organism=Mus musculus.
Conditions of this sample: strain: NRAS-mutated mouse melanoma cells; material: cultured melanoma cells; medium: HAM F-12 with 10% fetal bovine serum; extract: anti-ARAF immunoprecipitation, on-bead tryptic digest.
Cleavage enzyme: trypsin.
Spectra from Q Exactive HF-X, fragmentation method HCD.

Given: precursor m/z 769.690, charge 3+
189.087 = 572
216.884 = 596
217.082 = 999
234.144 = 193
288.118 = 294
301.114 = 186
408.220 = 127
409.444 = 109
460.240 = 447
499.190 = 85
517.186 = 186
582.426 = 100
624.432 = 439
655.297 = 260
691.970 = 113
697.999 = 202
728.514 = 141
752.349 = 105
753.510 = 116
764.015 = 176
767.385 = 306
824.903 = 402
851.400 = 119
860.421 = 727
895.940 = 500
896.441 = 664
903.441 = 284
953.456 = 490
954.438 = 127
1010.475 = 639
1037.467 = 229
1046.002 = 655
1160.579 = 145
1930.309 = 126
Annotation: 189.087 is a2; 217.082 is b2; 234.144 is y2; 288.118 is b3; 301.114 is internal AND; 460.240 is y4; 517.186 is b5; 764.015 is precursor-NH3^3; 767.385 is y14^2; 824.903 is y15^2; 860.421 is y16^2; 895.940 is y17^2; 896.441 is y17^2 M+1; 903.441 is y8; 953.456 is y18^2; 1010.475 is y19^2; 1037.467 is b20^2; 1046.002 is y20^2; 1160.579 is y10
Best hit: SEANDAADSSAKEKGEEKPESK
Match probability: 0.99
PTMs: none
Calculated monoisotopic mass: 2306.0510 Da
Explained intensity: 75%
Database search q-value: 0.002
Protein match: Protein CASC3 (Casc3, Q8K3W3)
Taxon: Mus musculus
Observed mass: 2306.048 Da
Stretches of unproven order: S1-E2, S9-K12, E13-K14, G15-K18, P19-E20, S21-K22